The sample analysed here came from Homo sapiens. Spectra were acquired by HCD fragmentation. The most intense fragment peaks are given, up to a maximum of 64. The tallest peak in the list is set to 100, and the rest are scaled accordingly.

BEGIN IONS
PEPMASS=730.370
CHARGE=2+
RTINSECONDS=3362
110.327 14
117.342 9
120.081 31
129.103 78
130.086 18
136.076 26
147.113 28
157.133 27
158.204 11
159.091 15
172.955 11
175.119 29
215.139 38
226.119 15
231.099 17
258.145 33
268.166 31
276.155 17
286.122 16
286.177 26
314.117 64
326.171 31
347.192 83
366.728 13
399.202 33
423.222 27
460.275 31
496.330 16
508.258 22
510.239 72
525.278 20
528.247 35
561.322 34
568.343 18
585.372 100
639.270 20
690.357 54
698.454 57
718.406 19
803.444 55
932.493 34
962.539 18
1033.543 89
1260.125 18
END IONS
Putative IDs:
#1 [Gln->pyro-Glu]-QMALTELETLAEK: very high, 99%
Modified residues: cyclisation to pyroglutamate on the N-terminus
Calculated mass: 1458.7276 Da
Bond coverage: 10 of 12
Protein: Rho guanine nucleotide exchange factor 10 (ARHGEF10, O15013)
Protein positions: 592-604
Neutral mass: 1458.725 Da
Order not shown by the fragments: Q1-A3
Peak annotations:
- 129.103: y1-H2O
- 130.086: y1-NH3
- 147.113: y1
- 215.139: LT internal
- 231.099: TE internal
- 258.145: y2-H2O
- 268.166: ALT-H2O internal
- 276.155: y2
- 286.122: a3
- 286.177: ALT internal
- 314.117: b3
- 347.192: y3
- 460.275: y4
- 510.239: b5-H2O
- 528.247: b5
- 561.322: y5
- 690.357: y6
- 803.444: y7
- 932.493: y8
- 1033.543: y9